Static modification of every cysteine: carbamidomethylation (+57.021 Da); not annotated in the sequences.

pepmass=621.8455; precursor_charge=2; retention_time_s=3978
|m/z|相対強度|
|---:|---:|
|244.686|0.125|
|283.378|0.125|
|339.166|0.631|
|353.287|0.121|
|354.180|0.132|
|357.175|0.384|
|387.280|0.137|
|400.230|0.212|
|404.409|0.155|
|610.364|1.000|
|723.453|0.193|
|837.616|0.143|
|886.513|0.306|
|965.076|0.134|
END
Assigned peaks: y3 400.230, y5 610.364, y6 723.453, y7 886.513, b3 357.175, b3-H2O 339.166
Top hit: EGK[+42.0106]YIPLPQR (probable, 90%)
Error: -0.3 ppm | Backbone bonds with an ion: 4 of 9 | From protein: Ataxin-2-like protein (ATXN2L, Q8WWM7) | Position in protein: 346-355 | Organism: Homo sapiens | Observed mass: 1241.676 Da | Order not fixed by the main ion series: E1-K3, P6-L7, P8-R10

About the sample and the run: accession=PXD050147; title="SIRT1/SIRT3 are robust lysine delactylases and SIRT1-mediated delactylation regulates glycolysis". The sample comes from Homo sapiens. Conditions of this sample: strain: HepG2; material: cells; health: hepatoblastoma; genotype: wild type; extract: lysine acetylation peptide enrichment (pan anti-Kac). Peptides were produced with trypsin as the protease. Instrument used: Q Exactive HF. Fragmentation used: HCD.